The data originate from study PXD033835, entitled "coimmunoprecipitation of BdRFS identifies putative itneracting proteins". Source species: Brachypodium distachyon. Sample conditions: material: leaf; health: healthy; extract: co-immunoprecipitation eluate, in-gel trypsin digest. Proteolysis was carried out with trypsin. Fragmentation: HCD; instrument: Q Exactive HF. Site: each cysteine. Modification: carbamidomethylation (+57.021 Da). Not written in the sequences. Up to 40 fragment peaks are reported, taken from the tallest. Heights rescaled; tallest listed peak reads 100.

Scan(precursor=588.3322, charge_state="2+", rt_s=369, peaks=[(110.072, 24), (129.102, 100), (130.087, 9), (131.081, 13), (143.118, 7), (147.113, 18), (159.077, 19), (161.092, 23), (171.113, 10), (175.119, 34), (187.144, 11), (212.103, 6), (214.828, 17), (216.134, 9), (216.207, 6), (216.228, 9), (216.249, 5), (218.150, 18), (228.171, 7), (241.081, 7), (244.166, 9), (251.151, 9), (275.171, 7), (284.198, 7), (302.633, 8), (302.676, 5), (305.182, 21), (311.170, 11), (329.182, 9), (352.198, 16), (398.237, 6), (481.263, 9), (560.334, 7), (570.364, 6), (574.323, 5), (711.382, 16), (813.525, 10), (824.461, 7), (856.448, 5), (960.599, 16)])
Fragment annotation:
147.113 → y1 +K
218.150 → y2 +A
275.171 → y3 +G
574.323 → y6 +ALD
711.382 → y7 +H
824.461 → y8 +L
481.263 → y9^2+ +H
352.198 → b3 +TLH
129.102 → y1-18
130.087 → y1-17
187.144 → a2
110.072 → imm(H)
Top hit: TLHLHALDGAK
Chance of being right: 0.99
Elemental formula: C52H86N16O15
Precursor mass error: +3.4 ppm
Bond coverage: 7 of 10
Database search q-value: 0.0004
Taxon: Brachypodium distachyon
Stretches of unproven order: T1-L2, A6-D8